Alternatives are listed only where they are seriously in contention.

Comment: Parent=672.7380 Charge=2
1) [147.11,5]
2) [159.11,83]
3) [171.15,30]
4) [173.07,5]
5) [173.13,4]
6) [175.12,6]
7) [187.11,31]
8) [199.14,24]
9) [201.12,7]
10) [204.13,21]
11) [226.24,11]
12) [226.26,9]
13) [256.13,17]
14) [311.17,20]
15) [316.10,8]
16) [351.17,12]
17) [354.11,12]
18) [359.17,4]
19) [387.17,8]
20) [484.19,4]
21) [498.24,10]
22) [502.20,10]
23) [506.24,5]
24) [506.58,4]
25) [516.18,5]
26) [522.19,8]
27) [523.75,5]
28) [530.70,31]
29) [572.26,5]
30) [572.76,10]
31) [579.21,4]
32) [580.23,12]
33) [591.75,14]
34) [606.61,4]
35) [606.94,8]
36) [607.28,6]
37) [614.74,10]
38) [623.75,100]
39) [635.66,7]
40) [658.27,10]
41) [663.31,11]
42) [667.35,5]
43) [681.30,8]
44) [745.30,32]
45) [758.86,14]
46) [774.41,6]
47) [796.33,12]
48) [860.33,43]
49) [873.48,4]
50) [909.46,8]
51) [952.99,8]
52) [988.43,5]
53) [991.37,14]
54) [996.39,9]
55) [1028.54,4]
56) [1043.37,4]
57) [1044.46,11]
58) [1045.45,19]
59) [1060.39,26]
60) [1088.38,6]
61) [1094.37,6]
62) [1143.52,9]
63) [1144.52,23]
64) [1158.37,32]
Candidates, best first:
* SVS(ph)MDSC(cam)FM(ox)GK - 0.99
Modifications: phosphorylation on S3, carbamidomethylation on C7 and oxidation on M9 | Calculated mass: 1343.4597 Da | Precursor mass error: +1.3 ppm | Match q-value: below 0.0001 | Measured neutral mass: 1343.461 Da
Peak labels:
623.75 p-H3PO4^2
159.11 a2
860.33 y7
745.30 y6
1158.37 y9
530.70 y9-H3PO4^2
187.11 b2
1060.39 y9-H3PO4
204.13 y2
256.13 b3-H3PO4
991.37 y8
351.17 y3
796.33 y7-CH4SO
580.23 y10-H3PO4^2
354.11 b3
658.27 y5
498.24 y4
502.20 b5-H3PO4
681.30 y6-CH4SO
387.17 b4-H3PO4
1094.37 y9-CH4SO
147.11 y1
1043.37 b9-H3PO4

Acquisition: Source species: Arabidopsis thaliana. Sample conditions: strain: Col-0; genotype: wild type; material: shoot; treatment: abscisic acid (ABA); dose: 50 µM; time: 90 min; extract: phosphopeptide enrichment (HAMMOC). Proteins were digested with trypsin. The spectra come from Q Exactive, and fragmentation was by HCD.